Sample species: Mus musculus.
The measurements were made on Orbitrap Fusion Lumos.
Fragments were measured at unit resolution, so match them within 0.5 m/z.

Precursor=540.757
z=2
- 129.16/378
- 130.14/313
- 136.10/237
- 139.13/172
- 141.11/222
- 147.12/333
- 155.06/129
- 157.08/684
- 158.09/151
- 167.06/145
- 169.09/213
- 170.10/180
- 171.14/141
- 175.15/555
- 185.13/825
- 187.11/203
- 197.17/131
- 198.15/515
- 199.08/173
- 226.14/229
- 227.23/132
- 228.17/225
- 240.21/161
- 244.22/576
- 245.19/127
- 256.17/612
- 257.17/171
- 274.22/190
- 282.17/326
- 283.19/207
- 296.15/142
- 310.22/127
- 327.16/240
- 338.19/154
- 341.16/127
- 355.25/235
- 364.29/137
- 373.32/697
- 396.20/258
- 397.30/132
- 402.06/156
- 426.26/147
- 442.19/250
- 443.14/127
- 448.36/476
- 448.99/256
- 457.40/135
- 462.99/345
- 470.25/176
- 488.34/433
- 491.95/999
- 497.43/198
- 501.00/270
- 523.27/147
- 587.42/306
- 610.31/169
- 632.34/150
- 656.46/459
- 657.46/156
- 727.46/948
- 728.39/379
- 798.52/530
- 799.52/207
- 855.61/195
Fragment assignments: 426.26 is b3 +[Acetyl]-RVK; 656.46 is b5 +TE; 727.46 is b6 +A; 798.52 is b7 +A; 448.36 is b8^2 +P; 185.13 is y2-H3PO4; 256.17 is y3-H3PO4; 327.16 is y4-H3PO4; 491.95 is p-H3PO4^2; 657.46 is b5 13C; 728.39 is b6 13C; 799.52 is b7 13C
Peptide matches: {"[Acetyl]-RVKTEAAPS[Phospho]": "80%", "RVK[Acetyl]TEAAPS[Phospho]": "15%"}
Organism: Mus musculus